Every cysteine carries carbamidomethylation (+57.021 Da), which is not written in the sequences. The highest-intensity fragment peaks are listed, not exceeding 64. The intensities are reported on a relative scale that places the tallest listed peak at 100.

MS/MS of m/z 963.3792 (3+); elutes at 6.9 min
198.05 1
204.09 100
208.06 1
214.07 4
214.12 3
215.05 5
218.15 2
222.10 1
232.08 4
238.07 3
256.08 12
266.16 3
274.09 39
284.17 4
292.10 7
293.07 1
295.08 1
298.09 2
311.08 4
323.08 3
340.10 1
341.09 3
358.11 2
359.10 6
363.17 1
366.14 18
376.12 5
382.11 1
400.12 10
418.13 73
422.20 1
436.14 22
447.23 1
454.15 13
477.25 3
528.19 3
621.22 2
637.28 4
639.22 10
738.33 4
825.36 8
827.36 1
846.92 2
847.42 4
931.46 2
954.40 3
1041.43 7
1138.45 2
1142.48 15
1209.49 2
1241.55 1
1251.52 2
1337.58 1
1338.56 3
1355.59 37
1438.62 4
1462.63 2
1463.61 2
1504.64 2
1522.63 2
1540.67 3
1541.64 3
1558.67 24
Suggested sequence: NVTSESTCCVAK carrying about 1533 Da of N-glycan of unsettled composition (confidence 90%)
Observed mass: 2887.116 Da
Ions assigned: y2 (218.15) | y4 (477.25) | y5 (637.28) | y6 (738.33) | y7 (825.36) | y8 (954.40) | y9 (1041.43) | y10 (1142.48) | y11 (1241.55) | b2 (214.12) | b10 (1138.45) | b11 (1209.49) | HexNAc (204.09) | NeuAc-H2O (274.09) | NeuAc (292.10) | HexHexNAc (366.14) | Hex2HexNAc (528.19) | Y0 (1355.59) | Y1 (1558.67)

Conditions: Origin (species): Homo sapiens. Proteolytic enzyme: trypsin. Recorded with HCD fragmentation (instrument: Q Exactive).